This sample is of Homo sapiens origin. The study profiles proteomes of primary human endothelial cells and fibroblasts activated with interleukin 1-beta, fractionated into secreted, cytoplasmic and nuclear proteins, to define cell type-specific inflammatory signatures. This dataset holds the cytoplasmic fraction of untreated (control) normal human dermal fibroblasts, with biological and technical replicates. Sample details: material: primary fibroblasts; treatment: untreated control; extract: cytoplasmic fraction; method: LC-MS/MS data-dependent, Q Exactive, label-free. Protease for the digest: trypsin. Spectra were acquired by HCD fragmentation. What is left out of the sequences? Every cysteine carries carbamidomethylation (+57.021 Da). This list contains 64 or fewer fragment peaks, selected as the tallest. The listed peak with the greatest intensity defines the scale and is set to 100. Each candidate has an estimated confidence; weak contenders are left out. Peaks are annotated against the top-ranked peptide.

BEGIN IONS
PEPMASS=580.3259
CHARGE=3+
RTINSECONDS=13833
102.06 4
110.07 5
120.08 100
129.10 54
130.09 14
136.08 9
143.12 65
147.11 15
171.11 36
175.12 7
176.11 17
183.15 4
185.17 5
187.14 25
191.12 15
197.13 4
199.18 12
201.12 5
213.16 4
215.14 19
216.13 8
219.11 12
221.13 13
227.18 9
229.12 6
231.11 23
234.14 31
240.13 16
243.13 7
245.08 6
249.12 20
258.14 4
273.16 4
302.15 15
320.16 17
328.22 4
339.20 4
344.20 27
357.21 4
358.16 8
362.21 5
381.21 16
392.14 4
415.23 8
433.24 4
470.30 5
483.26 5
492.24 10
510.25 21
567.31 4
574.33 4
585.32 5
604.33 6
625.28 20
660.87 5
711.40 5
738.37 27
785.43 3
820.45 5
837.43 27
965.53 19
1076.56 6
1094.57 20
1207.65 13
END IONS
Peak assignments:
102.06: imm. E
120.08: imm. F
129.10: y1-H2O
130.09: y1-NH3
143.12: a2
147.11: y1
171.11: b2
185.17: internal-VL-CO
187.14: internal-TL-CO
191.12: internal-AF-CO
197.13: internal-TL-H2O
199.18: internal-LL-CO
201.12: internal-LD-CO
213.16: internal-VL
215.14: internal-TL
216.13: y2-H2O
219.11: internal-AF
221.13: internal-FT-CO
227.18: internal-LL
229.12: internal-LD
231.11: internal-FT-H2O
234.14: y2
240.13: internal-EK-H2O
243.13: internal-LE
245.08: internal-DE
249.12: internal-FT
258.14: internal-EK
302.15: internal-AFT-H2O
320.16: internal-AFT
328.22: internal-TLL
339.20: internal-EKV-H2O
344.20: internal-FTL-H2O
357.21: internal-EKV
358.16: internal-LDE
362.21: internal-FTL
381.21: y3
392.14: internal-DEF
433.24: internal-AFTL
470.30: internal-LEKV
483.26: y8²⁺
492.24: y4-H2O
510.25: y4
604.33: y10²⁺
625.28: y5
660.87: y11²⁺
711.40: y12²⁺
738.37: y6
820.45: y14²⁺
837.43: y7
965.53: y8
1076.56: y9-H2O
1094.57: y9
1207.65: y10
Rank 1: VAFTLLEKVLDEFSK (0.99)
Formula: C82H131N17O24 | Calculated mass: 1737.9553 Da | Error: +0.3 ppm | Organism: Homo sapiens | Measured neutral mass: 1737.956 Da | Residues whose order the peaks leave open: none